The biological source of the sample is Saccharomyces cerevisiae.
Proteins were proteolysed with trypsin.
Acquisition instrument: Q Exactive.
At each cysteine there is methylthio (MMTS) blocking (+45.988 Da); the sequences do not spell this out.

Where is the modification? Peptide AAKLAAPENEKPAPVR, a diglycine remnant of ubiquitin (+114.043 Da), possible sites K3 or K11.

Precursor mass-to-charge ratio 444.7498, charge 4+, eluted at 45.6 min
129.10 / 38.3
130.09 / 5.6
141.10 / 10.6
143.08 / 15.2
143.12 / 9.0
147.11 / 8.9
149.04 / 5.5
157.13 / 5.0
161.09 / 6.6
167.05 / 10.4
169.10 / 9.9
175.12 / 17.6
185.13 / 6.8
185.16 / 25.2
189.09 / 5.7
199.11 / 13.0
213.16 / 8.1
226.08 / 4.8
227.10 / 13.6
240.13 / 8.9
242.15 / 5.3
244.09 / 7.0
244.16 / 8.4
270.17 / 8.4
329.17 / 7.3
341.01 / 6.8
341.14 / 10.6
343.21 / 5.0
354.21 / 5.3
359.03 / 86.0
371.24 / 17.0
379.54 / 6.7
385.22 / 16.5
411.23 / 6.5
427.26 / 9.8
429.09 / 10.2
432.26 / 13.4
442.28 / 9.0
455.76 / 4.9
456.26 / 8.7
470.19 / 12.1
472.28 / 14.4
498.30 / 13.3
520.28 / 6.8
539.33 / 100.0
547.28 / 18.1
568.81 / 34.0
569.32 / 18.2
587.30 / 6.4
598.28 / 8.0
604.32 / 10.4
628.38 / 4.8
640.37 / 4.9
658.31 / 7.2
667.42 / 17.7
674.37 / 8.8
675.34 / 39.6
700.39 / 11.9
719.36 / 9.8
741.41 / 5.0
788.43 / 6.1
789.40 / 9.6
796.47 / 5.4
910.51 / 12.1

K3 carries the modification: AAK[GG]LAAPENEKPAPVR. Compatible with b3 at 385.22, y10++ at 568.81 and y6 at 667.42: K3. Not compatible: K11.

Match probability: 90%
Assigned peaks: b2 (143.08), y1 (175.12), internal AAP (240.13), y5++ (270.17), internal PEN (341.14), y3-NH3 (354.21), y3 (371.24), y10+++ (379.54), b3 (385.22), internal AK[GG]L (427.26), y4 (442.28), y8++ (455.76), internal PENE (470.19), b4 (498.30), y9++ (520.28), y5 (539.33), y10++ (568.81), internal PENEK (598.28), y11++ (604.32), b6 (640.37), y6 (667.42), y7 (796.47), y8 (910.51)